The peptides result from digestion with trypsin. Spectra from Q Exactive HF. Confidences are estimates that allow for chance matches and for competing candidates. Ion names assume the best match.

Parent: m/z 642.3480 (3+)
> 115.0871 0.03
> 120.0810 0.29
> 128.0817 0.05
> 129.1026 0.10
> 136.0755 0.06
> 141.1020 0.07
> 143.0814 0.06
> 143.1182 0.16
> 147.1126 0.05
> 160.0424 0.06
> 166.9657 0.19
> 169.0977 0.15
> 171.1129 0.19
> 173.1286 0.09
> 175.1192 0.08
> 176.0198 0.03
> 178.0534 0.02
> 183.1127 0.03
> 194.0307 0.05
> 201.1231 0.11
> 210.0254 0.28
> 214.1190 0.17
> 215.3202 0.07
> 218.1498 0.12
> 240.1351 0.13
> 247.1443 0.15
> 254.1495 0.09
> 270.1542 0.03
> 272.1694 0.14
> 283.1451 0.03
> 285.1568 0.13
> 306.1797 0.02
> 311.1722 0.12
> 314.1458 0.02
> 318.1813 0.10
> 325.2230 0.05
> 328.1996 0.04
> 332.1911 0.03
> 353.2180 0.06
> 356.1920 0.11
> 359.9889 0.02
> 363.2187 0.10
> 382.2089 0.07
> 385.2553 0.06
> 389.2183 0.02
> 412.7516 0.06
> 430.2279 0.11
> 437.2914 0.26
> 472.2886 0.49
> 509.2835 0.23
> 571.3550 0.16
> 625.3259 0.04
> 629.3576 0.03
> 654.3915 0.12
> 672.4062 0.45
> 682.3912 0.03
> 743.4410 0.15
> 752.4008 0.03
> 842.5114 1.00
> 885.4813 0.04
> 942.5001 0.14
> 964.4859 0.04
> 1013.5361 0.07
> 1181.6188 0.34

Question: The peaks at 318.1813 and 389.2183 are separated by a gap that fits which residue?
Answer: A gap of 71.0370 fits alanine (A), residue mass 71.0371.

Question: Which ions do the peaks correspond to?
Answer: 147.11 y1 +K; 218.15 y2 +A; 430.23 y4 +PD; 629.36 y6 +AK; 885.48 y10; 942.50 y11 +G; 1013.54 y12 +A; 1181.62 y14 +PA; 247.14 b2 +FV; 318.18 b3 +A; 389.22 b4 +A; 129.10 y1-H2O; 201.12 y2-NH3; 306.18 y6-H2O 2+; 682.39 y7-H2O; 214.12 AAA internal; 240.14 AAP internal; 285.16 AAAA internal; 311.17 AAAP internal; 120.08 imm F

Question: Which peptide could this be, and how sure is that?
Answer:
  FVAAAAAAAPAAGGGAAAKPDAK 99%

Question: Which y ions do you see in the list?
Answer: y1, y2, y4, y6, y10, y11, y12 and y14.

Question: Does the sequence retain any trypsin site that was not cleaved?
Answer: The peptide contains none.

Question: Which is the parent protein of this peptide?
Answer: 60S acidic ribosomal protein P0 (8030270, B7PRG2), residues 275 to 297; number of other genes with the same peptide: 1.

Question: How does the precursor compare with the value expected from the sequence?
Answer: Referenced to the computed m/z of 642.3462, the error is +2.9 ppm.